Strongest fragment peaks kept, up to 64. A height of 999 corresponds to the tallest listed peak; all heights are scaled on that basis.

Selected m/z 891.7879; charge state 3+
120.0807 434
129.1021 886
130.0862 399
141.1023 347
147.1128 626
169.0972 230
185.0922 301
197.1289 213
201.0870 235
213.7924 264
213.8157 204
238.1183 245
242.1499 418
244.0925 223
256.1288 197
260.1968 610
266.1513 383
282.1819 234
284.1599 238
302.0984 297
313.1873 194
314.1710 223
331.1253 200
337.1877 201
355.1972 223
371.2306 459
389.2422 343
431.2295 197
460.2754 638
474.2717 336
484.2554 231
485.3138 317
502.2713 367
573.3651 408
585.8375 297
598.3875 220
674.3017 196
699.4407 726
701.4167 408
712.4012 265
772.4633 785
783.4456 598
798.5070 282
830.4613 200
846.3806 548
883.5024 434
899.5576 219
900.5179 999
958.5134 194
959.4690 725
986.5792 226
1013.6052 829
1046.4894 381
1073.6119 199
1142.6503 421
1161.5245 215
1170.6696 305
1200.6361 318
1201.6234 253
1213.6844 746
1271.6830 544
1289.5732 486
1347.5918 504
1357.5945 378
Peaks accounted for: no ion series assigned
Shortlist: no reliable match

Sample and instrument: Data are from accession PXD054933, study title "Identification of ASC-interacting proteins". The sample material stems from Mus musculus. Conditions of this sample: material: bone marrow-derived macrophages; genotype: wild type; treatment: LPS plus ATP; dose: LPS 500 ng/mL, ATP 5 mM; extract: anti-ASC immunoprecipitation. The proteins were cleaved with trypsin. These are HCD spectra acquired on Q Exactive HF.